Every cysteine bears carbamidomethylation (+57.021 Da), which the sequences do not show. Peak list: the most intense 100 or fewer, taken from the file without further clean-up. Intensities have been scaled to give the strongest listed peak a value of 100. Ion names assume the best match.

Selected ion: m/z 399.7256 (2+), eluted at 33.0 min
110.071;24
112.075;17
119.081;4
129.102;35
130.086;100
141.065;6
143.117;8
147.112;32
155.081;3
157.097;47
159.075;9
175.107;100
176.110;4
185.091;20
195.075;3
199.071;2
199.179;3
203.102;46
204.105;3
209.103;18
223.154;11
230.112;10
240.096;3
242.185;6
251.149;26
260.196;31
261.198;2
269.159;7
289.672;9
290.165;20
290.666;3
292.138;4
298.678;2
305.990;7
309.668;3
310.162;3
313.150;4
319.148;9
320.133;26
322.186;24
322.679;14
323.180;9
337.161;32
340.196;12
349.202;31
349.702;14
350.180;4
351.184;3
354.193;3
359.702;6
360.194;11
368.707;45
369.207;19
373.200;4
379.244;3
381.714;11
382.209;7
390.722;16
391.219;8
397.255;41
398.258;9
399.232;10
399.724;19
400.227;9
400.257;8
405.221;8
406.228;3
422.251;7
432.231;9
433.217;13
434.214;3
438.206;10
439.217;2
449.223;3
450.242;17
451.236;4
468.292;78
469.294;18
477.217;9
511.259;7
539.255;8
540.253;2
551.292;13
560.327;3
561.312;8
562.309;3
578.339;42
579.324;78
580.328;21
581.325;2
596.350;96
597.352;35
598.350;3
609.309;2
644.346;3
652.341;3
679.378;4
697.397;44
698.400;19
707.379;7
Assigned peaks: 147.112 (y1) | 260.196 (y2) | 397.255 (y3) | 468.292 (y4) | 596.350 (y5) | 298.678 (y5++) | 697.397 (y6) | 349.202 (y6++) | 203.102 (b2) | 539.255 (b5) | 652.341 (b6) | 129.102 (y1-H2O) | 130.086 (y1-NH3) | 242.185 (y2-H2O) | 379.244 (y3-H2O) | 579.324 (y5-NH3) | 290.165 (y5-NH3++) | 340.196 (y6-H2O++) | 185.091 (b2-H2O) | 313.150 (b3-H2O) | 175.107 (a2) | 511.259 (a5) | 390.722 (parent-H2O++) | 399.724 (parent++) | 209.103 (internal-AH) | 223.154 (internal-HL-CO) | 230.112 (internal-TQ) | 251.149 (internal-HL) | 322.186 (internal-AHL) | 337.161 (internal-QAH) | 438.206 (internal-TQAH) | 450.242 (internal-QAHL) | 110.071 (imm H) | 176.110 (a2 isotope) | 204.105 (b2 isotope) | 261.198 (y2 isotope) | 290.666 (y5-NH3++ isotope) | 349.702 (y6++ isotope) | 398.258 (y3 isotope) | 400.227 (parent++ isotope) | 469.294 (y4 isotope) | 540.253 (b5 isotope) | 580.328 (y5-NH3 isotope) | 597.352 (y5 isotope) | 598.350 (y5 2nd isotope) | 698.400 (y6 isotope)
Putative peptide: TTQAHLK (99%)
Modifications: none; Chemical formula: C34H59N11O11; Theoretical neutral mass: 797.4396 Da; Matched intensity: 70%; Taxon: Homo sapiens; Neutral mass: 797.437 Da

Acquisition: organism=Homo sapiens. The fragments were produced by HCD.